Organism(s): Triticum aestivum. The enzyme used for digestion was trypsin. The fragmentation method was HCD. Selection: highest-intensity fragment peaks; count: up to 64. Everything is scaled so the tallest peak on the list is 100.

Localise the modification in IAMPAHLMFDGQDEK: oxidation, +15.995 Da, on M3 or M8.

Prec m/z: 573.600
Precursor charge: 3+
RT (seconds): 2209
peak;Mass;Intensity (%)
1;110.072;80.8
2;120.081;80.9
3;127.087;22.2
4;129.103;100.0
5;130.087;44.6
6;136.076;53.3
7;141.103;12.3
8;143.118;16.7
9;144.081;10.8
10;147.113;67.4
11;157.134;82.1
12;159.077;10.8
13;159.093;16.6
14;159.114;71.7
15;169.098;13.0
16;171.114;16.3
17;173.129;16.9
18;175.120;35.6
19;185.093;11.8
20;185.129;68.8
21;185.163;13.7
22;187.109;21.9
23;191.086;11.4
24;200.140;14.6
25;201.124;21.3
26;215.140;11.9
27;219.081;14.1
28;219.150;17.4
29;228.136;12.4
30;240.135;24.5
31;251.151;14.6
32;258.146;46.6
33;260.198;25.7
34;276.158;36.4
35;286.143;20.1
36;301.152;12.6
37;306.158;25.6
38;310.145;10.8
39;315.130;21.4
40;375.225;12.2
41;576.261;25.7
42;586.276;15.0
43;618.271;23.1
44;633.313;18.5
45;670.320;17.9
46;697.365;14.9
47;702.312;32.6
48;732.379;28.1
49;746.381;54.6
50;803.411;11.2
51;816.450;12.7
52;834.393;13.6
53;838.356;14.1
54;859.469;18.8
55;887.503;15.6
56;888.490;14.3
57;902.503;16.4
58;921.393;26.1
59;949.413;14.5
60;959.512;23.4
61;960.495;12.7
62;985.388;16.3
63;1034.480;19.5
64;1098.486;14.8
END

The site that agrees with y10++ at 618.271, y12++ at 702.312 and y8+ at 985.388 is M8 and not M3. The site is M8, and the peptide is written IAMPAHLM(+15.99)FDGQDEK.

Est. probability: 0.99
Annotation: [(110.072, "imm. H"), (120.081, "imm. F"), (129.103, "y1-H2O+"), (130.087, "y1-NH3+"), (147.113, "y1+"), (157.134, "a2+"), (185.129, "b2+"), (258.146, "y2-H2O+"), (276.158, "y2+"), (306.158, "internal PAH"), (576.261, "y5+"), (586.276, "y10-CH4SO++"), (618.271, "y10++"), (670.320, "y12-CH4SO++"), (702.312, "y12++"), (838.356, "y7+"), (921.393, "y8-CH4SO+"), (985.388, "y8+"), (1034.480, "y9-CH4SO+"), (1098.486, "y9+")]